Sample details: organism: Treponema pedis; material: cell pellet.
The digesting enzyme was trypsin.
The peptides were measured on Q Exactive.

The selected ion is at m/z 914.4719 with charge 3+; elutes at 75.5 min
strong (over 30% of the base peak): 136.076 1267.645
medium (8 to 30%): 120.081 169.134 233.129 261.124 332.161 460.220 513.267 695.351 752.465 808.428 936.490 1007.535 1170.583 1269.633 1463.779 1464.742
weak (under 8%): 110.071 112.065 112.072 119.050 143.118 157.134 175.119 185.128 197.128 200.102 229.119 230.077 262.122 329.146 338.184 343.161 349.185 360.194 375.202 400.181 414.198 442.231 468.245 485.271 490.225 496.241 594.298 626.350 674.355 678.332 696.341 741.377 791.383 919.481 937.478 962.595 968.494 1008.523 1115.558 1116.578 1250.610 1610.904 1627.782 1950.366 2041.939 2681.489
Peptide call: ALDNVIDLNFYPVPYAQITNAAYR - 99%
Calculated monoisotopic mass: 2740.3861 Da | Mass error: +2.8 ppm | Explained intensity: 81% | Backbone bonds with an ion: 17 of 23 | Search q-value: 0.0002 | Source protein: Ribonucleoside-diphosphate reductase (nrdA, S6A803) | Precursor neutral mass: 2740.394 Da
Marked peaks: 120.081 immonium F | 136.076 immonium Y | 157.134 a2 | 169.134 internal PV-CO | 175.119 y1 | 185.128 b2 | 197.128 internal PV | 200.102 internal AQ | 229.119 internal LD | 230.077 internal DN | 233.129 internal YP-CO | 261.124 internal YP | 329.146 internal DNV | 332.161 internal PYA | 338.184 y2 | 343.161 internal LDN | 360.194 internal YPV | 375.202 internal LNF | 414.198 b4 | 442.231 internal LDNV | 460.220 internal PYAQ | 485.271 a5 | 496.241 b5-NH3 | 513.267 b5 | 594.298 y5 | 626.350 b6 | 674.355 internal PYAQIT | 678.332 y6-NH3 | 695.351 y6 | 741.377 b7 | 808.428 y7 | 936.490 y8 | 968.494 b9 | 1007.535 y9 | 1115.558 b10 | 1170.583 y10 | 1250.610 y11-NH3 | 1267.645 y11 | 1463.779 y13